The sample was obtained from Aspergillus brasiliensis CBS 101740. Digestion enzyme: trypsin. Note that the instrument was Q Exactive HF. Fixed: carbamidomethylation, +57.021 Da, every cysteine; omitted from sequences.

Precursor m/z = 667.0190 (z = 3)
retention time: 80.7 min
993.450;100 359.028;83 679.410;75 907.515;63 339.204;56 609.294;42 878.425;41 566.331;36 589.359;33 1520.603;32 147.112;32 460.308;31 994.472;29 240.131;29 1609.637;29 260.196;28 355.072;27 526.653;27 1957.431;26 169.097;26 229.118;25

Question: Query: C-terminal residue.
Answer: Lysine [K].

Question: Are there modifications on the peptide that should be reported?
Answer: No modification to report.

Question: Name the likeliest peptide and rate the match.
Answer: APAVIGGLLDVDCEESIIK - 99%

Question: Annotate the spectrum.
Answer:
993.45 → y8
679.41 → b8
907.52 → b10
339.20 → b4
878.43 → y7
566.33 → b7
589.36 → y5
147.11 → y1
460.31 → y4
240.13 → b3
260.20 → y2
169.10 → b2
229.12 → LD internal

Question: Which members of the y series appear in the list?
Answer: y1, y2, y4, y5, y7 and y8.

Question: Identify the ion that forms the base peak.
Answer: The ion at m/z 993.450 is y8, corresponding to the last 8 residues (DCEESIIK), charge 1+.

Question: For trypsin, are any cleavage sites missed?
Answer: No missed cleavages.